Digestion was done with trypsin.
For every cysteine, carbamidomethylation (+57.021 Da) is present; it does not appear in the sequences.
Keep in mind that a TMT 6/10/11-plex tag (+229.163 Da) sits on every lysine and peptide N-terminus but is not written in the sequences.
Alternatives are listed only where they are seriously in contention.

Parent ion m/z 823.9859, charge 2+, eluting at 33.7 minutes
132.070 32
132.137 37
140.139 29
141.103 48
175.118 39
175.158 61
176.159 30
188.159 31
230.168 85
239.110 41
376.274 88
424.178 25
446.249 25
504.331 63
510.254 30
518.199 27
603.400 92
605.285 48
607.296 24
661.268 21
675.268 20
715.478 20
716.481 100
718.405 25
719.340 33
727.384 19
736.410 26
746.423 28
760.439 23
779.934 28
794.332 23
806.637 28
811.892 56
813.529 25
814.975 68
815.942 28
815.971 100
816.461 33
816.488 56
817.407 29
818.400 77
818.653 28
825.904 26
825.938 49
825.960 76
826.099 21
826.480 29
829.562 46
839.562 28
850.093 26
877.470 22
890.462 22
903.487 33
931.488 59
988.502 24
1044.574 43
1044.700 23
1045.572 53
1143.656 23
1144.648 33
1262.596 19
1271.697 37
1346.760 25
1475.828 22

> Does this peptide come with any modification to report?
No, nothing to report.

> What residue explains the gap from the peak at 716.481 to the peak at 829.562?
The match is leucine or isoleucine (L/I): gap 113.081, residue mass 113.084.

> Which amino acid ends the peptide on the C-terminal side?
Lysine, K.

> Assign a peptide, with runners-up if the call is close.
ASGCNVLLVQK
Chance of being right: 0.99
Close rivals: n/a

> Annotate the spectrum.
376.274 = y1, 504.331 = y2, 603.400 = y3, 716.481 = y4, 829.562 = y5, 1346.760 = y10, 605.285 = b4, 719.340 = b5, 818.400 = b6, 931.488 = b7, 1044.574 = b8, 1143.656 = b9, 1271.697 = b10, 903.487 = a7, 814.975 = parent-H2O++, 230.168 = cleaved tag, 1045.572 = b8 M+1

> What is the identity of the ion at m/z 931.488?
The m/z 931.488 peak is b7, meaning the first 7 residues (ASGCNVL), charge 1+.

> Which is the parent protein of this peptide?
T-complex protein 1 subunit delta (HaLaN_16609, A0A699ZKX9, Haematococcus lacustris), residues 99 to 109; the same sequence is also encoded elsewhere (other genes: 1).